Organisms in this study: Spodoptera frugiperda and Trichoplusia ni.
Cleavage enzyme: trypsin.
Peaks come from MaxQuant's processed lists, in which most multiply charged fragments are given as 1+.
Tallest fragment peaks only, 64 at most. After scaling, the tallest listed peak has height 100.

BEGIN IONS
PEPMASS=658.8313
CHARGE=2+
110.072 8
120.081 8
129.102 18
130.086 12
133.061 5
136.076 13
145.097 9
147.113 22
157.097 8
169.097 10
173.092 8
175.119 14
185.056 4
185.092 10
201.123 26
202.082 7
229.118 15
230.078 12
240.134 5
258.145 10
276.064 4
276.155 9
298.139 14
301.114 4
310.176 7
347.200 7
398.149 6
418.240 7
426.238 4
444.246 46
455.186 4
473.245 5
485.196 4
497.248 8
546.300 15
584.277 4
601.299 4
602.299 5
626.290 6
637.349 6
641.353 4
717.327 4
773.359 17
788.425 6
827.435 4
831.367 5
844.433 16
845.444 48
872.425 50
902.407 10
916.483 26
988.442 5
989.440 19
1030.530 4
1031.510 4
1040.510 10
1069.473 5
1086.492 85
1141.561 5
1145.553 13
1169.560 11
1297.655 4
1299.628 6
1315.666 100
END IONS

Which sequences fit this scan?
ATNNAGEIQAATR [99%]

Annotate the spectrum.
845.444 y8; 916.483 y9; 546.300 y5; 175.119 y1; 145.097 a2; 173.092 b2; 418.240 y4; 347.200 y3; 788.425 y7; 455.186 b5-NH3; 827.435 y8-H2O; 1030.530 y10
Probable second peptide in the scan: RQPDEFVPAEK (2+, m/z 658.34): 147.113 y1; 276.155 y2; 444.246 y4; 497.248 b4; 626.290 b5; 773.359 b6; 872.425 b7; 1031.510 y9; 1040.510 b9; 1169.560 b10